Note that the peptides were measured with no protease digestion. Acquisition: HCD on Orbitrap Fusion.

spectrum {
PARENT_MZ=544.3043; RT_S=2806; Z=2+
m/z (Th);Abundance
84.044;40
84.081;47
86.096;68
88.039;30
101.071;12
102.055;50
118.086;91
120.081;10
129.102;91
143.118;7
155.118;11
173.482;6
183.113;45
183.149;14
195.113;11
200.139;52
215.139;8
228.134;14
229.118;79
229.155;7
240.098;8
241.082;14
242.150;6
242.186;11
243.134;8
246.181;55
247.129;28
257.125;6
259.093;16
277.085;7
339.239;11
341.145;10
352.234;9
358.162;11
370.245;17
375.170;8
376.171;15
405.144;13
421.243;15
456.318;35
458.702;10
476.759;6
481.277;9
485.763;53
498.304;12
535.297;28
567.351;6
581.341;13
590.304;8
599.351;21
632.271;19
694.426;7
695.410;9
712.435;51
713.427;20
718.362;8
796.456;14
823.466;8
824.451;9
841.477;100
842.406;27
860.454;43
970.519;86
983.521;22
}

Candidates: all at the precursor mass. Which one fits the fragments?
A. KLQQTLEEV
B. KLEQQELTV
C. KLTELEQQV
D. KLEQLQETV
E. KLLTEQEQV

The peptide is KLQQTLEEV (A). The counts of b and y ions that match are 14 for A, 4 for B, 4 for C, 4 for D and 6 for E.

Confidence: near certain
Assigned peaks: 118.086: y1, 247.129: y2, 376.171: y3, 590.304: y5, 718.362: y6, 242.186: b2, 370.245: b3, 498.304: b4, 599.351: b5, 712.435: b6, 841.477: b7, 421.243: b7^2, 970.519: b8, 485.763: b8^2, 229.118: y2-H2O, 358.162: y3-H2O, 352.234: b3-H2O, 481.277: b4-NH3, 581.341: b5-H2O, 694.426: b6-H2O, 695.410: b6-NH3, 823.466: b7-H2O, 824.451: b7-NH3, 476.759: b8-H2O^2, 535.297: precursor-H2O^2, 215.139: internal TL, 241.082: internal EE-H2O, 242.150: internal LQ, 243.134: internal LE, 257.125: internal QQ, 259.093: internal EE, 84.044: imm. E-H2O, 84.081: imm. K-NH3, 86.096: imm. L/I, 101.071: imm. Q, 102.055: imm. E
Likely co-fragmented peptide: NLM(ox)EQPIKV, charge 2, m/z 544.29; its peaks: 228.134: b2, 246.181: y2, 375.170: b3, 456.318: y4, 632.271: b5, 842.406: b7, 860.454: y7